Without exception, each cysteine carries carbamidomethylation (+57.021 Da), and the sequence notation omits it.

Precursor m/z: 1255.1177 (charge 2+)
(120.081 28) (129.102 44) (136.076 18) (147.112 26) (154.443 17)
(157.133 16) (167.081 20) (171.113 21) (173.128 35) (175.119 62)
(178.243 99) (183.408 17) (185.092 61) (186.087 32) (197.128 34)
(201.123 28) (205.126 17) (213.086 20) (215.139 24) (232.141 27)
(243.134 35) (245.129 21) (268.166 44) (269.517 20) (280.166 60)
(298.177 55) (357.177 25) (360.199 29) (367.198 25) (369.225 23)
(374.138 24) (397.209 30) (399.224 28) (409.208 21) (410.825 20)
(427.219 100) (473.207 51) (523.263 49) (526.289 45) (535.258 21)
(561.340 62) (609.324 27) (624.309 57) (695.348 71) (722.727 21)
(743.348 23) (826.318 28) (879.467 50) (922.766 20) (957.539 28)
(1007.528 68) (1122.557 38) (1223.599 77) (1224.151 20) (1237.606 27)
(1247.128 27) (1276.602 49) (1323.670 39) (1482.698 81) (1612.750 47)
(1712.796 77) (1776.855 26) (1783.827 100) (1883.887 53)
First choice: SLPSIEVATECVTDQALATYQGR (confidence 99%)
PTMs: only the fixed ones
Calculated mass: 2508.2166 Da
Error: +1.7 ppm
Share of listed intensity explained: 57%
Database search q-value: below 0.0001
Observed mass: 2508.221 Da
Stretches of unproven order: S1-L2, S4-V7, T9-E10, C11-V12, A16-L17
Peak assignments: 136.076 = immonium Y, 167.081 = int PS-H2O, 171.113 = int VA, 173.128 = a2, 175.119 = y1, 185.092 = int PS, 186.087 = int QG, 201.123 = b2, 215.139 = int IE-CO, 232.141 = y2, 243.134 = int IE, 280.166 = b3-H2O, 298.177 = b3, 360.199 = y3, 367.198 = b4-H2O, 427.219 = int PSIE, 523.263 = y4, 526.289 = int PSIEV, 609.324 = b6-H2O, 624.309 = y5, 695.348 = y6, 879.467 = y8, 1007.528 = y9, 1122.557 = y10, 1223.599 = y11, 1482.698 = y13, 1612.750 = b15-H2O, 1712.796 = y15, 1783.827 = y16

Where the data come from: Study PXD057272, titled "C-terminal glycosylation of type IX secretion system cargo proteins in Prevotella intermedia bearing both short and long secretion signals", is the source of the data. This one is from Prevotella intermedia ATCC 25611 = DSM 20706. Conditions of this sample: strain: ATCC 25611; medium: brain-heart infusion and tryptic soy broth with hemin, vitamin K and cysteine; time: 24 h growth. The peptides result from digestion with trypsin. Instrument used: Orbitrap Fusion Lumos.